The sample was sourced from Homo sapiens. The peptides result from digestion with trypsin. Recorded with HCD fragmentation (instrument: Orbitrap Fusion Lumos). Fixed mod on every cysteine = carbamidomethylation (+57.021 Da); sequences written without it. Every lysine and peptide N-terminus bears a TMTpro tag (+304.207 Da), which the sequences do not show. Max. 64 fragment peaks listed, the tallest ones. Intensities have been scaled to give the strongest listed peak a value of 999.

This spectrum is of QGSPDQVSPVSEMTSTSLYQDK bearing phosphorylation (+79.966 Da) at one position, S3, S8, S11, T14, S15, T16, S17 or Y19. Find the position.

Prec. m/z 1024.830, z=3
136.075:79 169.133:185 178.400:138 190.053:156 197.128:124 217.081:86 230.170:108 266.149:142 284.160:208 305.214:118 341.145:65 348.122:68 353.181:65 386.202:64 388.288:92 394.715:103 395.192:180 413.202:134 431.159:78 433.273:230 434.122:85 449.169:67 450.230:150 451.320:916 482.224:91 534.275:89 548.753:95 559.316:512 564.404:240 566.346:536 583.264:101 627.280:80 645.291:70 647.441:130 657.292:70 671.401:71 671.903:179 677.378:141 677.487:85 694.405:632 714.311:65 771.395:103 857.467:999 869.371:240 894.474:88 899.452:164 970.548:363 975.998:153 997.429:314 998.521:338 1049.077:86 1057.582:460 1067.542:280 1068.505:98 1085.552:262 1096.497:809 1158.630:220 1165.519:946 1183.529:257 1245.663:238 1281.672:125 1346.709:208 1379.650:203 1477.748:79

b5 at 869.371, b6 at 997.429 and b7 at 1096.497: consistent with S3, not with S8. What is seen for b6 at 997.429, b7 at 1096.497 and b8 at 1183.529 fits S3 and does not fit S11. The ion evidence from b6 at 997.429, b7 at 1096.497 and b8 at 1183.529 matches a modified S3 and not a modification on T14. The residue carrying it is S3: QGS(ph)PDQVSPVSEMTSTSLYQDK.

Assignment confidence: almost certain, 99%
Fragment assignments: 136.075 imm Y, 169.133 internal-PV-CO, 197.128 internal-PV, 217.081 internal-SE, 266.149 internal-VSP-H2O, 284.160 internal-VSP, 305.214 intact tag, 341.145 internal-PDQ, 348.122 internal-SEM, 413.202 internal-PVSE, 433.273 b1, 449.169 internal-SEMT, 451.320 y1, 559.316 b3-H3PO4, 566.346 y2, 645.291 internal-PVSEMT, 657.292 b3, 677.378 y3-NH3, 694.405 y3, 771.395 b5-H3PO4, 857.467 y4, 869.371 b5, 899.452 b6-H3PO4, 970.548 y5, 997.429 b6, 998.521 b7-H3PO4, 1057.582 y6, 1068.505 a7, 1085.552 b8-H3PO4, 1096.497 b7, 1158.630 y7, 1165.519 b8-H2O, 1183.529 b8, 1245.663 y8, 1281.672 b10-H3PO4, 1346.709 y9, 1379.650 b10, 1477.748 y10